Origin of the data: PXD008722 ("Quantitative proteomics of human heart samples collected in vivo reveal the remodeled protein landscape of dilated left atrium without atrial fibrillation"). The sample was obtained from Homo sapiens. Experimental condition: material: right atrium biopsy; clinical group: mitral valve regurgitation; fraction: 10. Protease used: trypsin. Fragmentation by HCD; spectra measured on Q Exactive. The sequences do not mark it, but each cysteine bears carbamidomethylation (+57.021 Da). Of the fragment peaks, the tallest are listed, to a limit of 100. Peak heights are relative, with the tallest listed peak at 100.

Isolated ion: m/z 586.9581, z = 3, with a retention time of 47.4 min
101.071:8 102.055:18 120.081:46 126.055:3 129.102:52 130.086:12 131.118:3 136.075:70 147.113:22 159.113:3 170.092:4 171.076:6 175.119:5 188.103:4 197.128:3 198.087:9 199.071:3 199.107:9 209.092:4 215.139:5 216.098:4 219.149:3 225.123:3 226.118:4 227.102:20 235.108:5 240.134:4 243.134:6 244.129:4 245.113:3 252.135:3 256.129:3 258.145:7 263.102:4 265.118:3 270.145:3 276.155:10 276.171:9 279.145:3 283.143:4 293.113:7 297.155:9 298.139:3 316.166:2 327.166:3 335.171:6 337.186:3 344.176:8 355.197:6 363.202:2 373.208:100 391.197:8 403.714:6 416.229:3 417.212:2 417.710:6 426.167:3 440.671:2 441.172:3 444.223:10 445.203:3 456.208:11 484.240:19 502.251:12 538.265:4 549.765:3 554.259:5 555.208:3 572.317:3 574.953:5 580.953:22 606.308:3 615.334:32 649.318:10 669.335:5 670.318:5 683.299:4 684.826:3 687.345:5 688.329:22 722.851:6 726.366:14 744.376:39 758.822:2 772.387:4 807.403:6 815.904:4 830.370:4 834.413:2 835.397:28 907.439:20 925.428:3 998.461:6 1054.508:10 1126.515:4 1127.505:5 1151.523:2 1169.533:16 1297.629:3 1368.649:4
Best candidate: QSVFKDFYELEPEK
Reliability: very strong
Modified residues: none; Elemental formula: C82H119N17O26; Calculated monoisotopic mass: 1757.8512 Da; Error: +0.7 ppm; From protein: Glycogen phosphorylase, brain form (PYGB, P11216); Residues: 466-479; Observed mass: 1757.852 Da; Residues the ladder does not order: none
Peaks accounted for:
y1	147.113
y2	276.155
y3	373.208
y4	502.251
y5	615.334
y6	744.376
y7	907.439
y8	1054.508
y9	1169.533
y10	1297.629
y10^2+	649.318
y11^2+	722.851
y12^2+	772.387
y13^2+	815.904
b2	216.098
y1-H2O	129.102
y1-NH3	130.086
y2-H2O	258.145
y3-H2O	355.197
y4-H2O	484.240
y6-H2O	726.366
y9-H2O	1151.523
b2-H2O	198.087
b2-NH3	199.071
b3-H2O	297.155
b3-NH3	298.139
b4-H2O	444.223
b4-NH3	445.203
b5-H2O	572.317
b6-H2O	687.345
b6-NH3	688.329
b6-H2O^2+	344.176
b7-H2O	834.413
b7-NH3	835.397
b7-H2O^2+	417.710
b8-NH3	998.461
b9-H2O	1126.515
b9-NH3	1127.505
b11-H2O	1368.649
b11-H2O^2+	684.826
a1	101.071
a2	188.103
p-H2O^3+	580.953
int(EP-CO)	199.107
int(EP-H2O)	209.092
int(EL-CO)	215.139
int(EL-H2O)	225.123
int(EP)	227.102
int(DF-CO)	235.108
int(EL)	243.134
int(KD)	244.129
int(DF)	263.102
int(YE-CO)	265.118
int(FK)	276.171
int(YE)	293.113
int(FKD)	391.197
int(DFY)	426.167
int(FKDF)	538.265
int(KDFY)	554.259
int(DFYE)	555.208
imm. E	102.055
imm. F	120.081
imm. Y	136.075